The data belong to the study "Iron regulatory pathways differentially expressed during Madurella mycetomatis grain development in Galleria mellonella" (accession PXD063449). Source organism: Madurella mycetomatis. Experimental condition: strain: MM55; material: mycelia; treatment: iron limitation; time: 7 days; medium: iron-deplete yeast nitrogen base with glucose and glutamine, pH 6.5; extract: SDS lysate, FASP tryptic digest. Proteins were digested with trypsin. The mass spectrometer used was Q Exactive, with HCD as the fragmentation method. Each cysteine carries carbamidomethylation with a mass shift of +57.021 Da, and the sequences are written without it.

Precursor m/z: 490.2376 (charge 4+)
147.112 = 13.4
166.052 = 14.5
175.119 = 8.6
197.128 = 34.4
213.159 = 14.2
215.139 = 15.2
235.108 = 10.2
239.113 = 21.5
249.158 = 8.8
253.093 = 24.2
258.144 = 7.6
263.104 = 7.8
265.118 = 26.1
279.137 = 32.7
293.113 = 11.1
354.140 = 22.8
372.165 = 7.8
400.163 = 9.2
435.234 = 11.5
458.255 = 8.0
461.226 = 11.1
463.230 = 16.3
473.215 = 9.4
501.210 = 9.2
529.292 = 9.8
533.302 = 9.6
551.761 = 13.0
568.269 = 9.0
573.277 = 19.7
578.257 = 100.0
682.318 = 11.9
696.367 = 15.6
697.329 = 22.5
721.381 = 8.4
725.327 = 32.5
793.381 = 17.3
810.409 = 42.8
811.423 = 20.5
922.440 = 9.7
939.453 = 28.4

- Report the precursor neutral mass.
  1956.921 Da, the result of (m/z minus 1.00728) times 4.

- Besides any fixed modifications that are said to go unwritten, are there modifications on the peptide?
  No reportable modification.

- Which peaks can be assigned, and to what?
    147.112 y1
  533.302 y4
  696.367 y5
  810.409 y6
  939.453 y7
  551.761 y8++
  258.144 y2-H2O
  793.381 y6-NH3
  461.226 y7-H2O++
  463.230 b4-H2O
  578.257 b5-H2O
  725.327 b6-H2O
  215.139 a2
  235.108 internal DF-CO
  239.113 internal TH
  253.093 internal HD
  263.104 internal DF
  265.118 internal YE-CO
  293.113 internal YE
  354.140 internal THD
  400.163 internal HDF
  501.210 internal THDF

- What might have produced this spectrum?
  EITHDFLYENYRTEK (0.99)

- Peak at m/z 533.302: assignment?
  m/z: 533.302 | Ion: y4 | Description: the last 4 residues (RTEK), charge 1+

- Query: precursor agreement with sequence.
  We calculate m/z 490.2377, so the error is -0.2 ppm.